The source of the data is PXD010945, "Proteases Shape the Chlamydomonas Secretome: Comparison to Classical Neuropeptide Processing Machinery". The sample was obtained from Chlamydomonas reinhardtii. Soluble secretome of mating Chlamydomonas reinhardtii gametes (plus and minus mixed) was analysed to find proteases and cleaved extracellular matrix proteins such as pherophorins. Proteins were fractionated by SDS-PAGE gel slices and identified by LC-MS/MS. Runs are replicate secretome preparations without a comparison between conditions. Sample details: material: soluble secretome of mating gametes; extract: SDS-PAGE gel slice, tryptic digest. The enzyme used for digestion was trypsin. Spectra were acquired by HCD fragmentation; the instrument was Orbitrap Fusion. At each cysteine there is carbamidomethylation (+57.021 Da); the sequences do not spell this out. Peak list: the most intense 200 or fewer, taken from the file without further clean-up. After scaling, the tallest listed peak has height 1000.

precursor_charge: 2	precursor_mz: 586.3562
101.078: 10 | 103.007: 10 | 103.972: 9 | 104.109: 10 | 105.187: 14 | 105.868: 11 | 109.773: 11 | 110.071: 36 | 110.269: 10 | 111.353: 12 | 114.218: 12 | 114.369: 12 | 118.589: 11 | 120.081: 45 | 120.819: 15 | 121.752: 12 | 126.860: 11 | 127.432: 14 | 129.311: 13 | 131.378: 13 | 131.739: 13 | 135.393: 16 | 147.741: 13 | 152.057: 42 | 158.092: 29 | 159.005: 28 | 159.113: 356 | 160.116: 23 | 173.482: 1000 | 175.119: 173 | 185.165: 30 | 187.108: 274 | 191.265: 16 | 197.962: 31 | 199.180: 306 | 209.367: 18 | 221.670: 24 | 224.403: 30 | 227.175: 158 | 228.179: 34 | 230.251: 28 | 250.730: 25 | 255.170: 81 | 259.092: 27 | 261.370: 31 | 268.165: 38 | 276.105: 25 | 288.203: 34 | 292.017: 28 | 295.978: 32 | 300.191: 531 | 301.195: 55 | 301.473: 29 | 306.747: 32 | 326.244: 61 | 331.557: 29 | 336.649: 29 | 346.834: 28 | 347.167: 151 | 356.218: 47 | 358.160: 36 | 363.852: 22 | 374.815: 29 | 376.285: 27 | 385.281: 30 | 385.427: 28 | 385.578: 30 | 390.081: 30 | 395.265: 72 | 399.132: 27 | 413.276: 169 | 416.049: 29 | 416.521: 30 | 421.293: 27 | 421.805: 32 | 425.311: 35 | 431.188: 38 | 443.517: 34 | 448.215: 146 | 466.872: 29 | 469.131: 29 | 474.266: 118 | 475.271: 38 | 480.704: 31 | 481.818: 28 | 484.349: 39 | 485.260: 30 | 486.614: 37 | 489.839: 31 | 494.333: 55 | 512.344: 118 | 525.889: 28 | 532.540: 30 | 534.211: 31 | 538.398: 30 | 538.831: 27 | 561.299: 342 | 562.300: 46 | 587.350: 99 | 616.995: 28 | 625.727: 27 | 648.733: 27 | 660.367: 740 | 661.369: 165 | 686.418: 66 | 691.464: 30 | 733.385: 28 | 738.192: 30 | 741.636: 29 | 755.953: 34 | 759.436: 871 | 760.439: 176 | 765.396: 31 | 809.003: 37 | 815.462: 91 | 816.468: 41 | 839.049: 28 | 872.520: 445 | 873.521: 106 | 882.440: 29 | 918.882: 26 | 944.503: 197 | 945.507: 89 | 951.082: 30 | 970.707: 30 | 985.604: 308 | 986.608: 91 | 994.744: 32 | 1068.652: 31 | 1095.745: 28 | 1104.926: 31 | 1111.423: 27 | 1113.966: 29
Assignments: 175.119 is y1; 347.167 is y3; 448.215 is y4; 561.299 is y5; 660.367 is y6; 759.436 is y7; 872.520 is y8; 985.604 is y9; 187.108 is b2; 300.191 is b3; 413.276 is b4; 512.344 is b5; 158.092 is y1-17; 431.188 is y4-17; 395.265 is b4-18; 494.333 is b5-18; 159.113 is a2; 385.281 is a4; 484.349 is a5; 326.244 is int. VLL; 425.311 is int. VLLV; 160.116 is a2 iso1; 301.195 is b3 iso1; 562.300 is y5 iso1; 661.369 is y6 iso1; 760.439 is y7 iso1; 873.521 is y8 iso1; 986.608 is y9 iso1
Call: SVLLVVLTGDR
ID confidence: 0.99
Runners-up: none
Modifications: none
Molecular formula: C52H94N14O16
Theoretical neutral mass: 1170.6972 Da
Error: +0.5 ppm
Matched intensity: 55%
Bonds covered: 8 of 10
Organism: Chlamydomonas reinhardtii
Residues whose order the peaks leave open: S1-V2, G9-D10
Probable second peptide in the scan: LLEEVLGELR (2+), giving 227.175 is b2; 288.203 is y2; 356.218 is b3; 474.266 is y4; 485.260 is b4; 587.350 is y5; 686.418 is y6; 815.462 is y7; 944.503 is y8